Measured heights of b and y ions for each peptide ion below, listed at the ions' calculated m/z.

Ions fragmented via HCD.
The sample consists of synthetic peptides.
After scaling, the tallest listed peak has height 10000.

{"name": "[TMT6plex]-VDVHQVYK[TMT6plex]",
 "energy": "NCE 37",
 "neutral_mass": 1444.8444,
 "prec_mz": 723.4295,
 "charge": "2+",
 "ions": [[329.239, 1899, "b1"], [376.276, 4600, "y1"], [404.729, 400, "b5^2"], [444.266, 10000, "b2"], [452.266, 800, "y5^2"], [539.339, 5000, "y2"], [543.334, 3401, "b3"], [638.407, 3799, "y3"], [680.393, 3501, "b4"], [766.466, 3601, "y4"], [808.451, 3301, "b5"], [903.525, 3601, "y5"], [907.520, 1899, "b6"], [1002.593, 2400, "y6"], [1070.583, 900, "b7"], [1117.620, 1200, "y7"]]}

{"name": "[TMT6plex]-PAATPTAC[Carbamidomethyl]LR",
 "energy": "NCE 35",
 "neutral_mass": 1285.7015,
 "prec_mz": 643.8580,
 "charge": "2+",
 "ions": [[175.119, 10000, "y1"], [288.203, 1700, "y2"], [327.223, 300, "b1"], [398.260, 5601, "b2"], [448.234, 500, "y3"], [469.297, 6201, "b3"], [519.271, 1000, "y4"], [570.345, 9302, "b4"], [717.371, 5498, "y6"], [768.445, 2400, "b6"], [818.419, 3000, "y7"], [839.482, 3601, "b7"], [889.456, 3601, "y8"], [960.493, 2700, "y9"], [999.513, 2400, "b8"]]}

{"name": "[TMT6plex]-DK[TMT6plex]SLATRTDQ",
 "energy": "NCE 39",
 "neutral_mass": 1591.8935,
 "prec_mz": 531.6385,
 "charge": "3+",
 "ions": [[147.076, 8075, "y1"], [262.103, 1923, "y2"], [345.197, 10000, "b1"], [351.731, 1923, "b2^2"], [363.151, 769, "y3"], [395.247, 3462, "b3^2"], [451.789, 6540, "b4^2"], [487.308, 10000, "b5^2"], [537.832, 5000, "b6^2"], [620.300, 1154, "y5"], [624.859, 6540, "y9^2"], [666.406, 769, "b8^2"], [691.337, 2308, "y6"], [804.421, 1154, "y7"], [891.453, 1539, "y8"]]}

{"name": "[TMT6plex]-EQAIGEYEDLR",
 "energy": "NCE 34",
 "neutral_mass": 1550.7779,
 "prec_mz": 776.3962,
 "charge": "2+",
 "ions": [[175.119, 1300, "y1"], [288.203, 10000, "y2"], [359.213, 1300, "b1"], [403.230, 600, "y3"], [487.271, 1000, "b2"], [558.308, 1801, "b3"], [671.393, 1500, "b4"], [695.336, 600, "y5"], [728.414, 600, "b5"], [857.457, 1600, "b6"], [881.400, 900, "y7"], [994.484, 500, "y8"], [1020.520, 400, "b7"], [1065.521, 400, "y9"], [1149.562, 400, "b8"], [1193.580, 600, "y10"], [1264.589, 3701, "b9"], [1377.674, 200, "b10"]]}

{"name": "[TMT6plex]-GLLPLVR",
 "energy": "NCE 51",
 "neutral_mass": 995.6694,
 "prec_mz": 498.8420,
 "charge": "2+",
 "ions": [[175.119, 5801, "y1"], [274.187, 600, "y2"], [287.192, 3999, "b1"], [387.271, 200, "y3"], [400.276, 10000, "b2"], [484.324, 1300, "y4"], [513.360, 9902, "b3"], [597.408, 300, "y5"], [610.413, 400, "b4"], [723.497, 200, "b5"]]}

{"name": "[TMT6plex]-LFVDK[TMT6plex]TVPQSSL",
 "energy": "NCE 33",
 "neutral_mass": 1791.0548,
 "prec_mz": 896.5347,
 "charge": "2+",
 "ions": [[343.254, 1600, "b1"], [490.323, 1100, "b2"], [531.277, 7300, "y5"], [581.865, 2900, "b6^2"], [589.391, 900, "b3"], [631.400, 10000, "b7^2"], [679.926, 1100, "b8^2"], [704.418, 3701, "b4"], [743.955, 4299, "b9^2"], [787.471, 2600, "b10^2"], [830.987, 2600, "b11^2"], [1061.676, 600, "b5"], [1088.651, 2100, "y8"], [1162.724, 2000, "b6"], [1261.792, 4900, "b7"], [1449.815, 700, "y11"]]}

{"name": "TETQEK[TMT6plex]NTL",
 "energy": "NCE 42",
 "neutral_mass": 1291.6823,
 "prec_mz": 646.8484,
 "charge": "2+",
 "ions": [[132.102, 600, "y1"], [231.098, 10000, "b2"], [233.150, 1100, "y2"], [332.145, 800, "b3"], [704.450, 3501, "y4"], [833.493, 3501, "y5"], [946.504, 500, "b6"], [961.552, 1100, "y6"], [1062.599, 2000, "y7"]]}

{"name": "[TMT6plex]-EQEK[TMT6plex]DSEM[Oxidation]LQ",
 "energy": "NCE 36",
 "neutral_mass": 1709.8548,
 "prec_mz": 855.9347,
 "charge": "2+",
 "ions": [[147.076, 1000, "y1"], [260.160, 600, "y2"], [359.213, 1500, "b1"], [407.196, 100, "y3"], [544.803, 10000, "b5^2"], [588.319, 1400, "b6^2"], [616.314, 1100, "b3"], [652.840, 8501, "b7^2"], [726.358, 4800, "b8^2"], [782.900, 2200, "b9^2"], [973.572, 200, "b4"], [1088.599, 700, "b5"], [1175.631, 200, "b6"], [1304.673, 600, "b7"]]}

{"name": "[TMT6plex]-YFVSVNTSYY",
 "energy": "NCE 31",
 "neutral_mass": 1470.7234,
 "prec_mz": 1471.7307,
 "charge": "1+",
 "ions": [[393.234, 3899, "b1"], [540.302, 6899, "b2"], [639.370, 7798, "b3"], [726.402, 10000, "b4"], [825.471, 4199, "b5"], [939.514, 4700, "b6"], [1040.561, 2700, "b7"], [1127.593, 2400, "b8"]]}

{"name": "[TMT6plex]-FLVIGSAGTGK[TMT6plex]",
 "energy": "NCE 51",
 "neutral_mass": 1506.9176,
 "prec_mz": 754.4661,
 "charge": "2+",
 "ions": [[376.276, 400, "y1"], [377.239, 10000, "b1"], [433.297, 800, "y2"], [490.323, 5498, "b2"], [534.345, 300, "y3"], [589.391, 1500, "b3"], [591.366, 400, "y4"], [662.403, 200, "y5"], [702.475, 200, "b4"], [749.435, 100, "y6"], [759.497, 200, "b5"], [806.457, 200, "y7"]]}

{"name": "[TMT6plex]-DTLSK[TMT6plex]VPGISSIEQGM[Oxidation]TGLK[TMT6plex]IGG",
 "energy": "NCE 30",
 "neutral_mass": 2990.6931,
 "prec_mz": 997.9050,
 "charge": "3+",
 "ions": [[345.197, 2856, "b1"], [502.313, 3572, "b5^2"], [551.847, 10000, "b6^2"], [603.403, 2142, "y4"], [628.884, 2142, "b8^2"], [685.426, 4285, "b9^2"], [728.942, 2856, "b10^2"], [772.458, 4285, "b11^2"], [773.508, 2856, "y6"], [829.000, 4285, "b12^2"], [874.556, 2142, "y7"], [893.522, 7144, "b13^2"], [945.514, 1428, "y17^2"], [957.551, 6431, "b14^2"], [986.062, 2856, "b15^2"], [1003.619, 714, "b5"], [1059.579, 714, "b16^2"], [1078.613, 2142, "y9"], [1102.687, 3572, "b6"], [1206.671, 714, "y10"], [1335.714, 1428, "y11"]]}

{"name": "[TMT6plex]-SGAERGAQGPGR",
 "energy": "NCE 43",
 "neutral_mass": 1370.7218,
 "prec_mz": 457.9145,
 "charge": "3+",
 "ions": [[175.119, 9600, "y1"], [232.140, 1500, "y2"], [317.202, 1600, "b1"], [329.193, 3000, "y3"], [365.706, 2400, "b5^2"], [374.224, 3401, "b2"], [386.215, 8901, "y4"], [399.720, 1801, "y8^2"], [429.735, 1801, "b7^2"], [445.261, 8301, "b3"], [493.764, 2900, "b8^2"], [499.760, 2000, "y10^2"], [514.273, 3799, "y5"], [522.275, 5498, "b9^2"], [528.271, 2000, "y11^2"], [574.303, 3799, "b4"], [585.310, 4099, "y6"], [599.312, 3601, "b11^2"], [642.332, 10000, "y7"]]}

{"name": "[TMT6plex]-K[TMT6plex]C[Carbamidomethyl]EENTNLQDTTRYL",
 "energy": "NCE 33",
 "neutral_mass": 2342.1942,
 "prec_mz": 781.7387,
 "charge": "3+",
 "ions": [[132.102, 100, "y1"], [294.218, 600, "b1^2"], [295.165, 800, "y2"], [374.233, 700, "b2^2"], [438.754, 3000, "b3^2"], [451.266, 400, "y3"], [503.276, 3501, "b4^2"], [552.314, 800, "y4"], [560.297, 3701, "b5^2"], [587.428, 600, "b1"], [610.821, 3301, "b6^2"], [653.362, 7598, "y5"], [667.842, 10000, "b7^2"], [724.384, 4399, "b8^2"], [768.389, 2700, "y6"], [788.414, 2500, "b9^2"], [845.927, 6001, "b10^2"], [896.447, 3899, "y7"], [946.975, 400, "b12^2"], [1005.544, 400, "b4"], [1009.531, 1899, "y8"], [1106.557, 400, "b14^2"], [1119.587, 600, "b5"], [1123.574, 1300, "y9"], [1224.622, 700, "y10"], [1338.665, 500, "y11"]]}

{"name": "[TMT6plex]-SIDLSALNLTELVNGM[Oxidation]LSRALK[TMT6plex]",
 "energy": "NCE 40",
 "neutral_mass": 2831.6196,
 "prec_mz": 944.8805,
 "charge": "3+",
 "ions": [[317.202, 3201, "b1"], [376.276, 3799, "y1"], [430.286, 1400, "b2"], [458.811, 900, "y6^2"], [489.360, 1000, "y2"], [545.313, 10000, "b3"], [560.397, 2000, "y3"], [658.397, 2400, "b4"], [745.429, 3501, "b5"], [816.466, 7500, "b6"], [929.551, 3701, "b7"], [1043.593, 3799, "b8"], [1044.606, 900, "y17^2"], [1156.677, 1100, "b9"], [1386.768, 1100, "b11"]]}